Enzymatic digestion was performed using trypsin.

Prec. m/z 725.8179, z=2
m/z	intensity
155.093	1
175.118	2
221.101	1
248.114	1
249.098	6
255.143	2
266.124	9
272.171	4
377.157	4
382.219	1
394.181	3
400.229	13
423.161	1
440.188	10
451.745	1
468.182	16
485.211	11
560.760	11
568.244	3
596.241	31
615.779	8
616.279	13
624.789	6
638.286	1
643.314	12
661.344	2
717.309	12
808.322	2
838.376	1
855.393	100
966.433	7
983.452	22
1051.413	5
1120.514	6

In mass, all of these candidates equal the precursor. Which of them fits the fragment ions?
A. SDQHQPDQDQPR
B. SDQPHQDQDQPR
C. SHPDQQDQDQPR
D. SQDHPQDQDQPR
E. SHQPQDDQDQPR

A. The number of matched b and y ions is 13 for A, 9 for B, 6 for C, 10 for D and 6 for E.

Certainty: 99%
Explained peaks: [(175.118, "y(1)"), (255.143, "y(2)-NH3"), (266.124, "int QH"), (272.171, "y(2)"), (382.219, "y(3)-H2O"), (394.181, "int QHQ"), (400.229, "y(3)"), (440.188, "a(4)"), (468.182, "b(4)"), (560.760, "y(9)++"), (568.244, "a(5)"), (596.241, "b(5)"), (615.779, "y(10)-H2O++"), (616.279, "y(10)-NH3++"), (624.789, "y(10)++"), (643.314, "y(5)"), (717.309, "prec-NH3++"), (808.322, "b(7)"), (855.393, "y(7)"), (966.433, "y(8)-NH3"), (983.452, "y(8)"), (1051.413, "b(9)"), (1120.514, "y(9)")]